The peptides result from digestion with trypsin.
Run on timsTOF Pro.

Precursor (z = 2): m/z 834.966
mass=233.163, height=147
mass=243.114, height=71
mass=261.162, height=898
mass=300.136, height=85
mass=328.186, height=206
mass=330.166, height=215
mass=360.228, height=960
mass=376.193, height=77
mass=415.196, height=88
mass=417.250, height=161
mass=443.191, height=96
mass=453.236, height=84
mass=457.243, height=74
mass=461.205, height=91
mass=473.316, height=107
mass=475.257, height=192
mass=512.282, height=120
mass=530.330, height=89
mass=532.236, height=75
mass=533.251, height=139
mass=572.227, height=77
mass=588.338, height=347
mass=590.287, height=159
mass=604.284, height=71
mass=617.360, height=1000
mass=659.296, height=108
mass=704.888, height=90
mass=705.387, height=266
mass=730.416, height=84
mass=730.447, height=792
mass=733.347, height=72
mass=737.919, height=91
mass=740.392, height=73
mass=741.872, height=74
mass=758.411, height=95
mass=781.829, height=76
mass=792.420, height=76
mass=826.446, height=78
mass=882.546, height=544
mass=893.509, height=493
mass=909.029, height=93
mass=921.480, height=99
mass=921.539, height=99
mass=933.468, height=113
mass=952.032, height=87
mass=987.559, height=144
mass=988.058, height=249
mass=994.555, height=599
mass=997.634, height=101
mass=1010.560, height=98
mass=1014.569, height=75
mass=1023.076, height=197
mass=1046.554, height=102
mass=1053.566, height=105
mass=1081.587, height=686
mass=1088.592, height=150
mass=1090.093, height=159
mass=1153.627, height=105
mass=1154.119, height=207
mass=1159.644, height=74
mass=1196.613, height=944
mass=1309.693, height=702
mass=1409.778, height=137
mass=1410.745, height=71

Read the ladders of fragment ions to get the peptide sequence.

The neutral mass is 1667.917 Da for the 2+ precursor at m/z 834.966.

y series, C-terminal residue first, counted from water plus a proton (19.018):
y ion 417.250: +398.232 = a gap (residues unknown)
y ion 530.330: +113.080 = L/I
y ion 617.360: +87.030 = S
y ion 730.447: +113.087 = L/I
y ion 893.509: +163.062 = Y
y ion 994.555: +101.046 = T
y ion 1081.587: +87.032 = S
y ion 1196.613: +115.026 = D
y ion 1309.693: +113.080 = L/I
How far from the last y ion to MH+? 359.23 = a gap (residues unknown)

b-ion ladder, read starting at the N-terminus, from a single proton (1.007):
b2 261.162: +260.155 = perhaps F + L/I (order unknown)
b3 360.228: +99.066 = V
b4 473.316: +113.088 = L/I
b5 588.338: +115.022 = D

Partial sequence: [260.155]VLDSTYLSL[398.232]. Each L may be isoleucine.

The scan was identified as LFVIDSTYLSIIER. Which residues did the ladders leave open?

Gap 260.155 -> LF (260.152)
Gap 398.232 -> IER (398.228)
Its calculated mass is 1667.913 Da, and the precursor gives 1667.917.

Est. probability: 99%
Fragment matches: a2 (233.163) | b2 (261.162) | int VID (328.186) | b3 (360.228) | y3 (417.250) | b4 (473.316) | int FVID (475.257) | y4 (530.330) | b5 (588.338) | y5 (617.360) | y12^2 (704.888) | y6 (730.447) | b7-18 (758.411) | precursor-17^2 (826.446) | y7 (893.509) | b8-18 (921.480) | y8 (994.555) | y9 (1081.587) | y10 (1196.613) | y11 (1309.693)